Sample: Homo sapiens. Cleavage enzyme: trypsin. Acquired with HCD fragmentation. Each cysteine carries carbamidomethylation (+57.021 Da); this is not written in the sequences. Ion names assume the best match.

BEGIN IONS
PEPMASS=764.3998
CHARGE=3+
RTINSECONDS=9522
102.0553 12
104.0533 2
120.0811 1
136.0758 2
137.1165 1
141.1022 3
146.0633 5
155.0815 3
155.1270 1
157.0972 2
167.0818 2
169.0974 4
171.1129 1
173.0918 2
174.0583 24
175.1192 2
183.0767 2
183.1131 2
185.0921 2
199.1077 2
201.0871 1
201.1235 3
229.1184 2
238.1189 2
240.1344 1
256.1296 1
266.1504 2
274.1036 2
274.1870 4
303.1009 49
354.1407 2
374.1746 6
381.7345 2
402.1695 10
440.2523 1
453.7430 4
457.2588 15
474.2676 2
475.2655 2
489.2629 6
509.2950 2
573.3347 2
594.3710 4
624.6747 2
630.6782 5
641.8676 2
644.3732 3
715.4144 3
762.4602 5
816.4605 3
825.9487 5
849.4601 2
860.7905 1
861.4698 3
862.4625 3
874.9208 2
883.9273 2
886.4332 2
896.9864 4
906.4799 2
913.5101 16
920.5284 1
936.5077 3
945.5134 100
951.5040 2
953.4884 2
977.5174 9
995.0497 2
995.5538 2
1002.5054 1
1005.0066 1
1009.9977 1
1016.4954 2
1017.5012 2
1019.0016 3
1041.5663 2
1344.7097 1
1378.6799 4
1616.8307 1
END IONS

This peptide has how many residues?
23 residues long.

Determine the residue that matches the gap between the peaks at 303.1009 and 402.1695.
The residue mass of valine (V) is 99.0684, which matches the gap of 99.0686.

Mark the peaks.
ion	m/z
imm E	102.0553
imm M	104.0533
int. PA-CO	141.1022
a1	146.0633
int. TA-H2O	155.0815
int. PA	169.0974
int. AV	171.1129
int. TA	173.0918
b1	174.0583
y1	175.1192
int. AE-H2O	183.0767
int. PT	199.1077
int. AE	201.0871
int. EV-CO	201.1235
int. EV	229.1184
int. PAA	240.1344
y2	274.1870
b2	303.1009
a3	374.1746
b3	402.1695
int. PTAAV	440.2523
y9^2	457.2588
y4	474.2676
y5	573.3347
y20^3	630.6782
y6	644.3732
y7	715.4144
y8	816.4605
y17^2	825.9487
y18^2	861.4698
y19^2	896.9864
y9	913.5101
y20-H2O^2	936.5077
y20^2	945.5134
b9	953.4884
y21^2	995.0497
y21^2 13C	995.5538
y11	1041.5663
b14	1378.6799

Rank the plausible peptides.
[Acetyl]-MEVPAAGRVPAEGAPTAAVAEVR 0.99